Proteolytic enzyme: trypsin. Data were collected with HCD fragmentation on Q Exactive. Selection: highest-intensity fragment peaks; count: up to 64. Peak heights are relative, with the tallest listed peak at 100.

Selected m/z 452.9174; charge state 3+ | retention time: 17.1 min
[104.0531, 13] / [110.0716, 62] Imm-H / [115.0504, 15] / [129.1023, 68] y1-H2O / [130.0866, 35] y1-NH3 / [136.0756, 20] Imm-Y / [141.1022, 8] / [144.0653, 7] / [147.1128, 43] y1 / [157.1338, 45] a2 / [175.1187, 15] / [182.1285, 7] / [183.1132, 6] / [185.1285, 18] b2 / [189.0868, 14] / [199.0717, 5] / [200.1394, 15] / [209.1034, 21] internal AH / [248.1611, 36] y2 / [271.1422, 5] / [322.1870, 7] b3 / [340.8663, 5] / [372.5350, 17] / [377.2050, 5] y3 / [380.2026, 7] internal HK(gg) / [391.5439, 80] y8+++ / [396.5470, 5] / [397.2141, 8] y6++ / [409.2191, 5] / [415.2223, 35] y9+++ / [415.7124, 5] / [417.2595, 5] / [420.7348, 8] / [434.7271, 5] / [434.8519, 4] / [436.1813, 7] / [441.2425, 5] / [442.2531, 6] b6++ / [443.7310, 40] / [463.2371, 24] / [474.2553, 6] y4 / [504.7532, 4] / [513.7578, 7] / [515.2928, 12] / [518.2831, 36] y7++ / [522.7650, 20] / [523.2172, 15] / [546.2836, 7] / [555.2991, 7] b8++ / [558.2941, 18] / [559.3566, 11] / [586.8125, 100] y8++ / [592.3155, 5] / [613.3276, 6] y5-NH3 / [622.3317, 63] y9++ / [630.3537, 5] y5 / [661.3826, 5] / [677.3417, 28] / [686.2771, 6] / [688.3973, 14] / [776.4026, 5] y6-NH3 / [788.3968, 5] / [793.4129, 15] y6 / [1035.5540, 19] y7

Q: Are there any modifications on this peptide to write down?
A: Yes. To report: a diglycine remnant of ubiquitin on K4.

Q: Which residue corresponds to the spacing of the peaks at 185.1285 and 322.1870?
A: Between the peaks lies a gap of 137.0585, matching histidine (H), for which the residue mass is 137.0589.

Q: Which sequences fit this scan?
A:
- LAHK(gg)YRPETK (very high, 99%)